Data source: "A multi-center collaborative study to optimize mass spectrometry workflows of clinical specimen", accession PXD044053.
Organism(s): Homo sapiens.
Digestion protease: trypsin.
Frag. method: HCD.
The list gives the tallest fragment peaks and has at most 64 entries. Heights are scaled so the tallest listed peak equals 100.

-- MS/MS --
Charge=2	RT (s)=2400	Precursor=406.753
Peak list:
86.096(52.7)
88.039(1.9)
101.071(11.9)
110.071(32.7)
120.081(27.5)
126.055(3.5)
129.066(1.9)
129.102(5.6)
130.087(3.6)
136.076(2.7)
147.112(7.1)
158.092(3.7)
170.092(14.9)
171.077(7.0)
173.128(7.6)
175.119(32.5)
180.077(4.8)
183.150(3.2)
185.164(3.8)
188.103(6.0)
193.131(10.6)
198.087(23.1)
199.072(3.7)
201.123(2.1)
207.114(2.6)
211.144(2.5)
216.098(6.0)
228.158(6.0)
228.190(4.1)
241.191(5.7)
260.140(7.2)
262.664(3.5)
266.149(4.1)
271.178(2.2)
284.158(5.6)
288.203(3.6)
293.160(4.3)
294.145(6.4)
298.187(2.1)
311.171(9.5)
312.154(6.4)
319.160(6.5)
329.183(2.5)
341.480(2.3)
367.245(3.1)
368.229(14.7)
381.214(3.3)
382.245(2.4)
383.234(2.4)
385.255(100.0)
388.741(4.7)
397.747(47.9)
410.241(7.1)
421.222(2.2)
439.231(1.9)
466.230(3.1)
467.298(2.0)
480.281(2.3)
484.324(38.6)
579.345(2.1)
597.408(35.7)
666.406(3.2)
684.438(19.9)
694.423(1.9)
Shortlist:
- QSIVPLR | moderate
- QSLVPLR | very weak
Fragment assignments for the first candidate: y1 175.119, y2 288.203, y3 385.255, y4 484.324, y5 597.408, y6 684.438, b2 216.098, b3 329.183, y1-NH3 158.092, y2-NH3 271.178, y3-H2O 367.245, y3-NH3 368.229, y4-NH3 467.298, b2-H2O 198.087, b2-NH3 199.072, b3-H2O 311.171, b3-NH3 312.154, b4-H2O 410.241, a1 101.071, a2 188.103, parent-H2O++ 397.747, internal-SI-CO 173.128, internal-PL-CO 183.150, internal-SI 201.123, internal-PL 211.144, L/I immonium 86.096